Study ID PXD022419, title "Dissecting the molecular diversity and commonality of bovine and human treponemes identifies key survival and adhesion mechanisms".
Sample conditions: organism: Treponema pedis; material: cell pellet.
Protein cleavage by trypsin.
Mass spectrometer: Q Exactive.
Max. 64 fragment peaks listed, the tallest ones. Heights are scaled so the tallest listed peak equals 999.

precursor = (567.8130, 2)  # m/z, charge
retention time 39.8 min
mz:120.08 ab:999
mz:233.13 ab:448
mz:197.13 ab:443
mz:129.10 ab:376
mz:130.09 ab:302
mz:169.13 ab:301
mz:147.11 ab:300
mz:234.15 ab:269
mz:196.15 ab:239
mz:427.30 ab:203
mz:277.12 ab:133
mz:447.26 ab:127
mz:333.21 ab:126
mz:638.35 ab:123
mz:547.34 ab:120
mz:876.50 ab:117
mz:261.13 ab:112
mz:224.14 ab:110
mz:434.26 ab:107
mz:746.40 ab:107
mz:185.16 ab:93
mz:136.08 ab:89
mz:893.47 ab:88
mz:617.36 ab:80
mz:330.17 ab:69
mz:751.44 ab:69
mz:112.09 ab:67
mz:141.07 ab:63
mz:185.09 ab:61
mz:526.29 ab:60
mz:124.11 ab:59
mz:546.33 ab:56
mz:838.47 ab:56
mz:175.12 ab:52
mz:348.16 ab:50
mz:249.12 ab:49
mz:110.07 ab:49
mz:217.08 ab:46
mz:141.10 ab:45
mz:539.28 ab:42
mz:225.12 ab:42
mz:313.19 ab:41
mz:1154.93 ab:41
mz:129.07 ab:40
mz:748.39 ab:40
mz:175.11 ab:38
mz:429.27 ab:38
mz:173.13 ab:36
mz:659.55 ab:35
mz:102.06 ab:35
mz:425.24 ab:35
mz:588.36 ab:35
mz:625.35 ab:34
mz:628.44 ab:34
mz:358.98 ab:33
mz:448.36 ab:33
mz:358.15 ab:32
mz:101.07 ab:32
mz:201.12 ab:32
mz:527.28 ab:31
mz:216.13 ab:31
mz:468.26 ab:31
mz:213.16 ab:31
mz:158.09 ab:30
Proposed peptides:
1. QLFEAVNSVK, probability 0.95
Monoisotopic mass: 1133.6081 Da | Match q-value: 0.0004 | Protein match: Cation efflux (TPE_0014, S5ZJ22) | Location: 213-222 | Stretches of unproven order: Q1-L2, S8-V9
Fragment matches: 147.11 [y1] | 333.21 [y3] | 447.26 [y4] | 546.33 [y5] | 617.36 [y6] | 746.40 [y7] | 893.47 [y8] | 129.10 [y1-H2O] | 130.09 [y1-NH3] | 224.14 [b2-H2O] | 225.12 [b2-NH3] | 101.07 [a1] | 348.16 [int FEA] | 102.06 [immonium E] | 120.08 [immonium F]